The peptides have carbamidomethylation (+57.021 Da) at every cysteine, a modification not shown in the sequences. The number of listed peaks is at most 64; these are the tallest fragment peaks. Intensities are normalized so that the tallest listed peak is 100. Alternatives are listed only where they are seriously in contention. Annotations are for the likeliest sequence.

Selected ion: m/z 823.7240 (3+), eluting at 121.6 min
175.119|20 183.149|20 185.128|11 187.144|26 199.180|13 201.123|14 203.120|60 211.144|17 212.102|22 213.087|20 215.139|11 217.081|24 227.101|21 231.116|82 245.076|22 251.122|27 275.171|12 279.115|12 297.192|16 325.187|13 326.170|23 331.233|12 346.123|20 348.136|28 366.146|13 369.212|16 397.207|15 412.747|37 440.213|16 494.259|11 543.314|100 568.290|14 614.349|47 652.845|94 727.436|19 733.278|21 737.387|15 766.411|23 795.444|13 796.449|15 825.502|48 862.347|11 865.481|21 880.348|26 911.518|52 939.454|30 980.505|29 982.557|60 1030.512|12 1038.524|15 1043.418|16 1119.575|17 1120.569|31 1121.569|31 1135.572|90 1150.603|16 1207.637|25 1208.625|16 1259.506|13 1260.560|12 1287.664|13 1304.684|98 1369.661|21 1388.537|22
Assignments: y(5)+ (543.314); y(10)+ (982.557); y(9)+ (911.518); y(6)+ (614.349); y(8)++ (412.747); b(8)+ (880.348); int. PDL (326.170); b(12)+ (1388.537); b(7)+ (733.278); int. SEE (346.123); y(7)+ (727.436); b(9)+ (1043.418); int. ASPL (369.212); int. LAPD (397.207); y(2)-NH3+ (201.123); y(3)+ (331.233); b(8)-H2O+ (862.347); int. PLAPD (494.259)
Likeliest peptide: AGSEECVFYTDEVASPLAPDLAK [very strong]
Modified residues: only the fixed ones | Calculated mass: 2468.1417 Da | Explained intensity: 30% | Bonds covered: 11 of 22 | Source protein: Protein MTSS 2 (Mtss2, Q6P9S0) | Protein positions: 573-595 | Protein's organism: Mus musculus

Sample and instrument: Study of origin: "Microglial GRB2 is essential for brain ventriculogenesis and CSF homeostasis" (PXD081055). Species of origin: Mus musculus. Conditions of this sample: material: whole brain; genotype: wild type (Grb2 fl/fl control). Proteolytic enzyme: trypsin. Which instrument and fragmentation? Q Exactive Plus and HCD.